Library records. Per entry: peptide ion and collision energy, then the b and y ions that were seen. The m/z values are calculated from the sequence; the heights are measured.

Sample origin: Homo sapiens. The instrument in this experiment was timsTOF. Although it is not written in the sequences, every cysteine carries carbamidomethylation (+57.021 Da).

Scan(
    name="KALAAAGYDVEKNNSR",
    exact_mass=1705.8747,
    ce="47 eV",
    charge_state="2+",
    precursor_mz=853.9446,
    data=[(262.151, 100, "y2"), (384.261, 64, "b4"), (455.298, 40, "b5"), (490.237, 69, "y4"), (526.335, 58, "b6"), (583.356, 47, "b7"), (618.332, 69, "y5"), (746.420, 72, "b8"), (747.374, 46, "y6"), (846.443, 44, "y7"), (861.446, 33, "b9"), (960.515, 41, "b10"), (961.470, 48, "y8"), (1089.557, 29, "b11"), (1124.533, 38, "y9"), (1181.555, 28, "y10"), (1252.592, 12, "y11"), (1323.629, 30, "y12")]
)

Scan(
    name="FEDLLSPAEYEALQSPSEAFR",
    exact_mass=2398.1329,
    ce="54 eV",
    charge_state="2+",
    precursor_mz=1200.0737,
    data=[(392.145, 68, "b3"), (505.229, 100, "b4"), (522.267, 41, "y4"), (618.313, 72, "b5"), (705.345, 53, "b6"), (706.352, 80, "y6"), (793.384, 42, "y7"), (873.435, 32, "b8"), (921.442, 8, "y8"), (1002.478, 36, "b9"), (1034.526, 39, "y9"), (1105.564, 16, "y10"), (1165.541, 14, "b10"), (1234.606, 33, "y11"), (1294.584, 46, "b11"), (1526.712, 19, "y13"), (1693.796, 19, "b15"), (1694.802, 13, "y15")]
)

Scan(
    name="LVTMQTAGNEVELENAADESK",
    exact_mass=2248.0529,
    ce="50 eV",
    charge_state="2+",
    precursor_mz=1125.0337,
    data=[(314.207, 43, "b3"), (549.251, 39, "y5"), (620.289, 22, "y6"), (674.354, 28, "b6"), (745.391, 100, "b7"), (863.374, 49, "y8"), (916.456, 10, "b9"), (976.458, 73, "y9"), (1105.501, 75, "y10"), (1144.567, 63, "b11"), (1447.655, 31, "y13"), (1504.676, 20, "y14")]
)

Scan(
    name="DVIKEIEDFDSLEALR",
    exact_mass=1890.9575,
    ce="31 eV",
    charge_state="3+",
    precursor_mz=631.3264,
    data=[(359.240, 61, "y3"), (488.283, 100, "y4"), (585.324, 53, "b5"), (601.367, 70, "y5"), (602.790, 67, "b10++"), (688.399, 82, "y6"), (698.408, 57, "b6"), (782.896, 58, "y13++"), (803.426, 77, "y7"), (827.451, 91, "b7"), (839.438, 46, "y14++"), (942.478, 58, "b8"), (950.494, 15, "y8"), (1065.521, 21, "y9"), (1194.564, 26, "y10"), (1291.605, 31, "b11")]
)

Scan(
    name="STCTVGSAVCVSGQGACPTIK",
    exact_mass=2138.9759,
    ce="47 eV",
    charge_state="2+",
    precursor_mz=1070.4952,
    data=[(361.245, 56, "y3"), (450.165, 8, "b4"), (458.297, 63, "y4"), (549.234, 100, "b5"), (618.328, 39, "y5"), (693.287, 55, "b7"), (746.387, 25, "y7"), (764.324, 38, "b8"), (863.393, 22, "b9"), (931.467, 53, "y9"), (1018.499, 73, "y10"), (1117.567, 56, "y11"), (1277.598, 28, "y12"), (1376.666, 29, "y13"), (1447.703, 47, "y14"), (1522.662, 7, "b16")]
)

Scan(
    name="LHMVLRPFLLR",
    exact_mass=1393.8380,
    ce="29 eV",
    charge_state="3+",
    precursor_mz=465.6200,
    data=[(251.150, 19, "b2"), (382.191, 29, "b3"), (401.258, 37, "y6++"), (457.800, 25, "y7++"), (481.259, 28, "b4"), (507.335, 57, "y8++"), (572.855, 100, "y9++"), (641.384, 39, "y10++"), (645.408, 26, "y5"), (994.565, 19, "b8")]
)

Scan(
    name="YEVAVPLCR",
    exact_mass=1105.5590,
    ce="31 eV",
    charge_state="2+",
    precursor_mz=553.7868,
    data=[(293.113, 28, "b2"), (448.234, 43, "y3"), (463.219, 39, "b4"), (545.286, 100, "y4"), (644.355, 26, "y5"), (715.392, 75, "y6"), (814.460, 23, "y7"), (943.503, 34, "y8")]
)

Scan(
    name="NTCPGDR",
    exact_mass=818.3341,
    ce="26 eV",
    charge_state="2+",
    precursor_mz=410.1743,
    data=[(347.167, 27, "y3"), (376.129, 25, "b3"), (444.220, 100, "y4"), (604.251, 56, "y5"), (705.298, 45, "y6")]
)

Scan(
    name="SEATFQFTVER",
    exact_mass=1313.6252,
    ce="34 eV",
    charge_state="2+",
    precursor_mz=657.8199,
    data=[(288.119, 61, "b3"), (304.162, 31, "y2"), (389.167, 18, "b4"), (403.230, 35, "y3"), (504.278, 100, "y4"), (536.235, 17, "b5"), (651.346, 96, "y5"), (664.294, 47, "b6"), (779.405, 99, "y6"), (811.362, 32, "b7"), (926.473, 25, "y7"), (1011.478, 4, "b9"), (1027.521, 49, "y8"), (1098.558, 26, "y9")]
)

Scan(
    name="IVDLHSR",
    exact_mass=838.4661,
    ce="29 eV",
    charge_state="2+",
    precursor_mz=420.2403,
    data=[(262.151, 16, "y2"), (399.210, 19, "y3"), (512.294, 55, "y4"), (627.321, 100, "y5"), (726.389, 35, "y6")]
)

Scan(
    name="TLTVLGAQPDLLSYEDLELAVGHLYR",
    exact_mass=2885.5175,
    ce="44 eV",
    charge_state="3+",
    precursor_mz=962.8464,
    data=[(528.339, 70, "b5"), (588.325, 86, "y4"), (645.347, 70, "y5"), (656.398, 23, "b7"), (744.415, 100, "y6"), (1003.515, 99, "y17++"), (1052.042, 65, "y18++"), (1116.071, 78, "y19++"), (1180.100, 60, "y21++"), (1285.690, 41, "y11")]
)

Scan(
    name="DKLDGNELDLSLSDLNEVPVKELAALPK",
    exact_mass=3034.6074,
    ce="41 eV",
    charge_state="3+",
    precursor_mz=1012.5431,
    data=[(244.166, 46, "y2"), (472.240, 100, "b4"), (643.305, 63, "b6"), (760.956, 69, "y14++"), (885.431, 20, "b8"), (968.614, 45, "y9"), (985.981, 36, "b18++"), (1018.586, 7, "y19++"), (1065.667, 15, "y10"), (1113.542, 14, "b10"), (1200.574, 14, "b11"), (1313.658, 73, "b12"), (1340.190, 45, "b25++"), (1340.208, 42, "y25++")]
)

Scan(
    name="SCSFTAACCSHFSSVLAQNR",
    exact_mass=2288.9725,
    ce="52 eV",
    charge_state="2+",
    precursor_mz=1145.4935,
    data=[(417.220, 100, "y3"), (583.218, 36, "b5"), (601.342, 57, "y5"), (787.442, 78, "y7"), (874.474, 46, "y8"), (885.323, 64, "b8"), (1021.543, 68, "y9"), (1045.354, 42, "b9"), (1132.386, 75, "b10"), (1245.633, 58, "y11"), (1269.445, 63, "b11"), (1416.513, 28, "b12"), (1565.695, 33, "y13")]
)